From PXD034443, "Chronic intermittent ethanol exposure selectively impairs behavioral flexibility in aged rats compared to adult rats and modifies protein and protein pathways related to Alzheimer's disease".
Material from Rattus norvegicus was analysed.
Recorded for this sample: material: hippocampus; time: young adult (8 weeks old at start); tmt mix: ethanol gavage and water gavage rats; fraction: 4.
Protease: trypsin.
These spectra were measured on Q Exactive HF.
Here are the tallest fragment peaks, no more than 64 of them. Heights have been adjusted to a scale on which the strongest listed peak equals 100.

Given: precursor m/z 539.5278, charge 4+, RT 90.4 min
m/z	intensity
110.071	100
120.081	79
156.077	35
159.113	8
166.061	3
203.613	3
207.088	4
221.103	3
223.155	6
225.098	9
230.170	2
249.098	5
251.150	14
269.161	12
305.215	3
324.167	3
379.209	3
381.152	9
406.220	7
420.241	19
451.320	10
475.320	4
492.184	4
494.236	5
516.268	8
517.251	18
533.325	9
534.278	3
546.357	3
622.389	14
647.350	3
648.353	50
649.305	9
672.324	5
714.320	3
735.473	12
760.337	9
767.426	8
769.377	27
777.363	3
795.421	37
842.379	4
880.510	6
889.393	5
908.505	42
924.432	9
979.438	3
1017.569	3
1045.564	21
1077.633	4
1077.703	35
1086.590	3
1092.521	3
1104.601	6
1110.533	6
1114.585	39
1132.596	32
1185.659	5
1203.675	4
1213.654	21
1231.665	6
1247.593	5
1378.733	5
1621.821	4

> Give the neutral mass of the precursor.
2154.082 Da. Working: subtract the proton mass 1.00728 from the m/z, then multiply by 4.

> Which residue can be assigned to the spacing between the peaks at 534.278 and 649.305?
A residue mass of 115.027, that of aspartate (D), matches the observed gap of 115.027.

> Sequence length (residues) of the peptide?
It contains 15 residues.

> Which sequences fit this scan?
#1 (tmtpro)-DLDFLHSVFQDQHLH, secure

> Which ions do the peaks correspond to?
[(110.071, "imm. H"), (120.081, "imm. F"), (648.353, "b(3)"), (908.505, "b(5)"), (1114.585, "b(7)-H2O"), (795.421, "b(4)"), (156.077, "y(1)"), (1132.596, "b(7)"), (1045.564, "b(6)"), (1213.654, "b(8)-H2O"), (420.241, "b(1)"), (517.251, "y(4)-NH3"), (251.150, "y(2)-H2O"), (269.161, "y(2)"), (649.305, "y(5)"), (760.337, "y(6)-NH3"), (924.432, "y(7)"), (225.098, "internal-HS"), (533.325, "b(2)"), (381.152, "internal-DQH"), (516.268, "y(4)-H2O"), (767.426, "a(4)"), (406.220, "y(3)"), (1104.601, "a(7)"), (1231.665, "b(8)"), (880.510, "a(5)"), (1110.533, "y(9)"), (1247.593, "y(10)"), (1378.733, "b(9)"), (672.324, "y(11)-NH3++"), (494.236, "internal-DQHL"), (207.088, "internal-HS-H2O"), (1621.821, "b(11)"), (1203.675, "a(8)"), (324.167, "internal-HSV"), (379.209, "internal-QHL"), (777.363, "y(6)"), (305.215, "intact tag"), (203.613, "y(3)++"), (1017.569, "a(6)"), (534.278, "y(4)"), (1092.521, "y(9)-H2O")]

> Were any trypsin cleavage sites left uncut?
Count: 0.